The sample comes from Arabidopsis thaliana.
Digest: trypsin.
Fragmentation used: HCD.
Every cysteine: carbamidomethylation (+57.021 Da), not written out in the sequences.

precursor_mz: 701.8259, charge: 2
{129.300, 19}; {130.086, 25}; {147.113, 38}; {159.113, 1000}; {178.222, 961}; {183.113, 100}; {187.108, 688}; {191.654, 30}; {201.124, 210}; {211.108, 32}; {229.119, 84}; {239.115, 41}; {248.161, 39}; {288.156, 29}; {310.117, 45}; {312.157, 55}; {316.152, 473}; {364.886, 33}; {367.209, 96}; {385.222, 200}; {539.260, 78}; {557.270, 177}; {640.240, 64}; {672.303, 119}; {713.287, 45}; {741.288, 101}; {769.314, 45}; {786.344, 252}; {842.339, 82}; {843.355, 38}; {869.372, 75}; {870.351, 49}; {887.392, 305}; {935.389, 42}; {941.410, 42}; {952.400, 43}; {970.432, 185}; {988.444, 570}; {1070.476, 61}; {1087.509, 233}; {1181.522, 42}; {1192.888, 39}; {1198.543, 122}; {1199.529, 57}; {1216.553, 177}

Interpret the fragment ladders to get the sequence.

Given a precursor m/z of 701.8259 and a charge of 2+, the neutral mass equals 1401.637 Da.

y ladder as read from the C-terminus, with water plus a proton (19.018) as the base:
y1 147.113: +128.095 = K
y2 248.161: +101.048 = T
y3 385.222: +137.061 = H
y5 557.270: +172.048 = a gap consistent with D + G
y6 672.303: +115.033 = D
y7 786.344: +114.041 = N
y8 887.392: +101.048 = T
y9 988.444: +101.052 = T
y10 1087.509: +99.065 = V
y11 1216.553: +129.044 = E
Last y -> MH+ (whole peptide): 186.09 = a gap consistent with W, or S + V

b series | from N-terminus | start H+ (1.007):
b2 187.108: +186.101 = a gap consistent with S + V
b3 316.152: +129.044 = E

Together the steps give <gap 186.101>EVTTND<gap 172.048>HTK, with each open stretch written as its mass.

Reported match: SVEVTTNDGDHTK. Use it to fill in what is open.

SV accounts for the 186.101 gap (calc. 186.100).
GD accounts for the 172.048 gap (calc. 172.048).
The whole peptide comes to 1401.637 Da, against 1401.637 measured.

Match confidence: very strong, 99%
Fragment matches: 147.113 (y1), 248.161 (y2), 385.222 (y3), 557.270 (y5), 672.303 (y6), 786.344 (y7), 887.392 (y8), 988.444 (y9), 1087.509 (y10), 1216.553 (y11), 187.108 (b2), 316.152 (b3), 130.086 (y1-NH3), 367.209 (y3-H2O), 539.260 (y5-H2O), 769.314 (y7-NH3), 869.372 (y8-H2O), 870.351 (y8-NH3), 970.432 (y9-H2O), 1070.476 (y10-NH3), 1198.543 (y11-H2O), 1199.529 (y11-NH3), 159.113 (a2), 288.156 (a3), 183.113 (internal VT-H2O), 201.124 (internal VT), 211.108 (internal VE-H2O), 229.119 (internal VE), 239.115 (internal HT), 310.117 (internal GDH)